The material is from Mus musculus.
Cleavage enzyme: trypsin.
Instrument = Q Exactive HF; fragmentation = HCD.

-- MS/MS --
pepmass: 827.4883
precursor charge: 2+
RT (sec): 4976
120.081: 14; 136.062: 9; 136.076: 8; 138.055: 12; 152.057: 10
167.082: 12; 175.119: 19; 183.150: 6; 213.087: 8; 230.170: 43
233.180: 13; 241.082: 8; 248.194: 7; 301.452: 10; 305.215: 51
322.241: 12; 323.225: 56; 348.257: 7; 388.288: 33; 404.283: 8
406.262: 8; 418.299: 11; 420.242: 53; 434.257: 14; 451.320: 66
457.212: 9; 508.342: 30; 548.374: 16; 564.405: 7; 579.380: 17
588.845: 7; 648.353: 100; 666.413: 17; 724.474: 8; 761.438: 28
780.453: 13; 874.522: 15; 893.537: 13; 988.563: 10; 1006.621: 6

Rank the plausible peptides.
- (+304.21)-DIDILNSAGK(+304.21) | 99%

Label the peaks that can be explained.
  451.32 y1
  508.34 y2
  579.38 y3
  666.41 y4
  780.45 y5
  893.54 y6
  1006.62 y7
  420.24 b1
  648.35 b3
  761.44 b4
  874.52 b5
  988.56 b6
  305.22 tag ion

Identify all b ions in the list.
b1, b3, b4, b5 and b6.

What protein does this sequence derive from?
SWI/SNF-related matrix-associated actin-dependent regulator of chromatin subfamily A member 5 (Smarca5, Q91ZW3), residues 430 to 439.

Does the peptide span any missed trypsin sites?
No missed sites.

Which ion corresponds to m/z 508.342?
The peak at m/z 508.342 is assigned to y2, which represents the last 2 residues (GK), charge 1+.